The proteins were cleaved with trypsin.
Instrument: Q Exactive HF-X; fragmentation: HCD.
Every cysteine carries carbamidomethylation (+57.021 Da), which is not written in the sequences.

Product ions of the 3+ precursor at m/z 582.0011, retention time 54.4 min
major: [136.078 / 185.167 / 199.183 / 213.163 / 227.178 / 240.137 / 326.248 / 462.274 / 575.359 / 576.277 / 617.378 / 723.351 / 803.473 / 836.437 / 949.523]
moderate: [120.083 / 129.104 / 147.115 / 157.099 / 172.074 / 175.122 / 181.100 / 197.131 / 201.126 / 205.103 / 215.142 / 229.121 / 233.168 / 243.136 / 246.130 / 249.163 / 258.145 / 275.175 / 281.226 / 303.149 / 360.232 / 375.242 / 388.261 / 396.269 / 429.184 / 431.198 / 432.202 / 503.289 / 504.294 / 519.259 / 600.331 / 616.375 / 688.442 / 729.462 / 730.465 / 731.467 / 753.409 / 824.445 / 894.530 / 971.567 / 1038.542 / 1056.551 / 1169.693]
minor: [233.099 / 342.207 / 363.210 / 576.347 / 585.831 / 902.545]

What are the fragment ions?
y4 at 462.274 | y5 at 575.359 | y7 at 803.473 | a2 at 215.142 | y6 at 688.442 | y1 at 175.122 | b8-H2O at 824.445 | b10-H2O at 1038.542 | y3 at 375.242 | y11 at 1169.693 | b4-H2O at 429.184 | b10 at 1056.551 | b2 at 243.136 | int. KPVA at 396.269 | b7-H2O at 753.409 | y8 at 902.545 | int. DLI at 342.207 | y11-H2O 2+ at 576.347

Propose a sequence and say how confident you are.
ELGM(+15.99)KPVAVDLISSLR (99%)
Probably co-isolated: VLILFGGESAR/2 at m/z 581.34, with b2 at 213.163 | b3 at 326.248 | y5 at 519.259 | y7 at 723.351 | y8 at 836.437 | y9 at 949.523